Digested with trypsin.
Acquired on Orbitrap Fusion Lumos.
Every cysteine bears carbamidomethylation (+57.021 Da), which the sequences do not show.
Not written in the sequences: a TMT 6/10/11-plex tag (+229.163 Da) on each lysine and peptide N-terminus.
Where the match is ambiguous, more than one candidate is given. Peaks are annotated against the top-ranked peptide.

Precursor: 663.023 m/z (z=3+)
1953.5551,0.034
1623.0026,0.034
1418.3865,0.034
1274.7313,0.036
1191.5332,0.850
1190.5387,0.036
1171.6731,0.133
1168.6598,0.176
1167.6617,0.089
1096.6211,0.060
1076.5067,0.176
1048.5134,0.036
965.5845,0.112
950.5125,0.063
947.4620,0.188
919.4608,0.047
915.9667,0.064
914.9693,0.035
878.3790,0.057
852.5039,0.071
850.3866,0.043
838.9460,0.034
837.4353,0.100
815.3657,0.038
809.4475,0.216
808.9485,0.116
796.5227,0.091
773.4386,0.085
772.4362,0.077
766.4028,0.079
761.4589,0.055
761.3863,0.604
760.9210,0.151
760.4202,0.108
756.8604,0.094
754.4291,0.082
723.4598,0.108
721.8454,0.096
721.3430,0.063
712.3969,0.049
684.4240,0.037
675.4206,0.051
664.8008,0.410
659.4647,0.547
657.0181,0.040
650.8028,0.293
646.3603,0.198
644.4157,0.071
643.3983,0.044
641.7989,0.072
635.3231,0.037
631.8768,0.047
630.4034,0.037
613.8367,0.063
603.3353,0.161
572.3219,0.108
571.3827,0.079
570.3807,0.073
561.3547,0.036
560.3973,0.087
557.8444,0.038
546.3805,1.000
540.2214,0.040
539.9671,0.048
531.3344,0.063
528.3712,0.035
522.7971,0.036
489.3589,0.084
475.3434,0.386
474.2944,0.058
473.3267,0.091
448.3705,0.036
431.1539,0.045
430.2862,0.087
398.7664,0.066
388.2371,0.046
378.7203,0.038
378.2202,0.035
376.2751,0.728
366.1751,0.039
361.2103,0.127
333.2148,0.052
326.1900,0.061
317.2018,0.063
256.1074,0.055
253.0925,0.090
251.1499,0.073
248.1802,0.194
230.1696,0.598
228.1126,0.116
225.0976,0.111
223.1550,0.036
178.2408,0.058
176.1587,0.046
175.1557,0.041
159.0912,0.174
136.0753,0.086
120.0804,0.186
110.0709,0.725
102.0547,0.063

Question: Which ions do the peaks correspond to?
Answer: {"102.0547": "immonium E", "110.0709": "immonium H", "159.0912": "immonium W", "223.1550": "HL-CO internal", "225.0976": "DH-CO internal", "230.1696": "whole tag", "251.1499": "HL internal", "253.0925": "DH internal", "317.2018": "b1", "366.1751": "DHL internal", "376.2751": "y1", "398.7664": "y5(2+)", "430.2862": "b2", "431.1539": "DWE internal", "475.3434": "y2", "528.3712": "y3-H2O", "531.3344": "b3", "546.3805": "y3", "613.8367": "y8(2+)", "646.3603": "b4", "657.0181": "precursor-H2O(3+)", "659.4647": "y4", "664.8008": "b9(2+)", "721.3430": "b10(2+)", "721.8454": "b10(2+) isotope", "756.8604": "b11(2+)", "761.3863": "b5", "796.5227": "y5", "947.4620": "b6", "1048.5134": "a7", "1076.5067": "b7", "1191.5332": "b8"}

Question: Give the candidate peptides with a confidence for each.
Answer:
  SLTN(+0.98)DWEDHLAVK | 0.99

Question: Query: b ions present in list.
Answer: b1, b2, b3, b4, b5, b6, b7, b8, b9, b10 and b11.

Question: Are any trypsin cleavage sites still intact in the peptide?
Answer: The peptide contains none.

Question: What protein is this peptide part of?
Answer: Heat shock protein 90 alpha family class A member 1 (HSP90AA1, A0ABI7XXT9), residues 371 to 383; the same sequence is also encoded elsewhere (other genes: 1).